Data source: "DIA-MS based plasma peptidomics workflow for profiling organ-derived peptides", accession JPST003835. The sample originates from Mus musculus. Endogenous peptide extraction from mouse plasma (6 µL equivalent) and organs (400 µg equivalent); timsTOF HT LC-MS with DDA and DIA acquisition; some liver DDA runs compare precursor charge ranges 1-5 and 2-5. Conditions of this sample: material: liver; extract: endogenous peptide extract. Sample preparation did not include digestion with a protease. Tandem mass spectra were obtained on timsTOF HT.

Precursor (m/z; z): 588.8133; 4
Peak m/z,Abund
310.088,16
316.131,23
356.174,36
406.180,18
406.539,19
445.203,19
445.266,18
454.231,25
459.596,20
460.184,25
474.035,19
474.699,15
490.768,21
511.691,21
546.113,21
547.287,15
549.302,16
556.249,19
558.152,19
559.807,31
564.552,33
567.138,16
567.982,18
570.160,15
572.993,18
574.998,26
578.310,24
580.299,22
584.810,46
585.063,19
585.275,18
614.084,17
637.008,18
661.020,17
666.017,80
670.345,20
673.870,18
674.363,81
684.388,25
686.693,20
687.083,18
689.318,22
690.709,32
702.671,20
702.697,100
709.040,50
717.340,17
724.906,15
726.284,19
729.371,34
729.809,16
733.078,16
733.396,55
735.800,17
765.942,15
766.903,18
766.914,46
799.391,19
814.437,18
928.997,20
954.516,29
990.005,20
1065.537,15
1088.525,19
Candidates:
1. TKQSFDLSVKAQYKKNSDKH [fairly confident]
Formula: C103H166N30O33
Monoisotopic mass: 2351.2234 Da
Error: +0.3 ppm
Intensity explained: 13%
Cleavages seen: 5 of 19
Protein: Apolipoprotein B-100 (Apob, E9Q414)
Protein's organism: Mus musculus
Neutral mass: 2351.224 Da
Fragment assignments:
356.174 y6-NH3++
454.231 b8++
549.302 y14+++
673.870 y11++
689.318 b6-H2O
766.914 y13++
814.437 y14-H2O++
954.516 y16++